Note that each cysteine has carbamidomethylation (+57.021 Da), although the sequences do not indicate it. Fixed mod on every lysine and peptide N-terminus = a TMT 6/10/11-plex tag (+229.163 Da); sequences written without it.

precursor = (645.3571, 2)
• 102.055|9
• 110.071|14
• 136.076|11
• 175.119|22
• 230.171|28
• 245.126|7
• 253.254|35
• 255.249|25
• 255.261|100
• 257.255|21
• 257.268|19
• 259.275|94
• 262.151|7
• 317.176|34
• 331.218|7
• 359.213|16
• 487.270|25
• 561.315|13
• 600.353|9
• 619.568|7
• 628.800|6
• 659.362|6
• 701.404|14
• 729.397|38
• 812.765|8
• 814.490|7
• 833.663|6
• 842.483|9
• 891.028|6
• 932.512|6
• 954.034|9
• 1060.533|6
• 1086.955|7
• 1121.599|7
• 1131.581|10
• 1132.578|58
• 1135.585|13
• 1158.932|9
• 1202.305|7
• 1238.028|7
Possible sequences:
  EQIEIWSR	very strong
Molecular formula: C55[13C]4H93N14[15N]O17; Monoisotopic mass: 1288.6978 Da; Error: +1.4 ppm; Bonds covered: 7 of 7; Protein match: Retinol-binding protein 4 (MGAL_10B023796, A0A8B6BQI5); Taxon: Mytilus galloprovincialis; Measured neutral mass: 1288.700 Da
Marked peaks:
175.119 → y_1
262.151 → y_2
561.315 → y_4
359.213 → b_1
487.270 → b_2
600.353 → b_3
729.397 → b_4
842.483 → b_5
245.126 → y_2-NH3
331.218 → a_1
701.404 → a_4
814.490 → a_5
102.055 → Imm-E
230.171 → intact tag

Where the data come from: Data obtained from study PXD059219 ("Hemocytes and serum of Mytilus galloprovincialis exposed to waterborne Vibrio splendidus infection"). The sample was obtained from Mytilus galloprovincialis. Digestion was done with trypsin. Instrument of acquisition: LTQ Orbitrap Elite.